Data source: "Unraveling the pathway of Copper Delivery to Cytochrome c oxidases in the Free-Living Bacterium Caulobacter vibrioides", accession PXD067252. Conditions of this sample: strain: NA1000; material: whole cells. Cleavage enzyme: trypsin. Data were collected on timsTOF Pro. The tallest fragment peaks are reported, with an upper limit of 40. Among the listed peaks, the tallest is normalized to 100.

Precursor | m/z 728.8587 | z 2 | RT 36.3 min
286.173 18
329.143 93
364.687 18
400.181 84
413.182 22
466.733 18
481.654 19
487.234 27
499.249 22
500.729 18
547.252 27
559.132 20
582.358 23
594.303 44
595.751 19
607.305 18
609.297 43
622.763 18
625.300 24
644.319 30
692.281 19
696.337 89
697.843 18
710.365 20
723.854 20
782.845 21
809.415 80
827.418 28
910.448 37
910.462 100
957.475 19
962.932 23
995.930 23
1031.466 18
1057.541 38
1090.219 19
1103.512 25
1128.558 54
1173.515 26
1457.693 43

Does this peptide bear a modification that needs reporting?
Negative.

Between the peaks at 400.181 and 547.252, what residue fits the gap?
They sit 147.071 apart, and that matches phenylalanine (F) (residue mass 147.068).

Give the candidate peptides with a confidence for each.
AEQAFTLSETGFR
Match confidence: very high, 99%

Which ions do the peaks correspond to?
y5 at 609.297, y6 at 696.337, y7 at 809.415, y8 at 910.462, y9 at 1057.541, y10 at 1128.558, b3 at 329.143, b4 at 400.181, b5 at 547.252

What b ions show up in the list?
b3, b4 and b5.

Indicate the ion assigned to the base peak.
m/z 910.462, ion y8, the last 8 residues (TLSETGFR), charge 1+.